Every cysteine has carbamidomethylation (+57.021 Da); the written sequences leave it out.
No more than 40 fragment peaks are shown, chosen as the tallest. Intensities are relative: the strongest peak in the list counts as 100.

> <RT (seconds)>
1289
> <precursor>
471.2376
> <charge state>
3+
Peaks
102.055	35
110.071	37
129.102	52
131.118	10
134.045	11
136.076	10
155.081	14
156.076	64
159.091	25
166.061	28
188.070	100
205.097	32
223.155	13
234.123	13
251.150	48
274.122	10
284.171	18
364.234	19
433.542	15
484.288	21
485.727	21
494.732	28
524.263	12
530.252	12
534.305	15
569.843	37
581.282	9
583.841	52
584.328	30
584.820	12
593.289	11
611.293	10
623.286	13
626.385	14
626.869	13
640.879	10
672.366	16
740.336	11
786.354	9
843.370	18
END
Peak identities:
102.055,imm(E)
110.071,imm(H)
156.076,y1
223.155,a2
251.150,b2
284.171,y2
364.234,b3
433.542,y11^3+
484.288,y4
524.263,b4
581.282,y10^2+
593.289,b5-H2O
611.293,b5
672.366,y6
740.336,b6
Potential peptides:
#1 IHLCSESTTVKH | 0.99
Modified residues: only the fixed ones; Theoretical neutral mass: 1410.6925 Da; Intensity explained: 37%; Bond coverage: 9 of 11

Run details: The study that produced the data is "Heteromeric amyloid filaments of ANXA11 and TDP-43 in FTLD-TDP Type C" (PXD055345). organism=Homo sapiens. The sample: material: prefrontal cortex, sarkosyl-insoluble filament extract; clinical group: FTLD-TDP type C; extract: sarkosyl-insoluble, chymotrypsin digest; fraction: 2. Enzyme used for proteolysis: chymotrypsin. Peptides were fragmented with HCD and the spectra were recorded on Q Exactive Plus.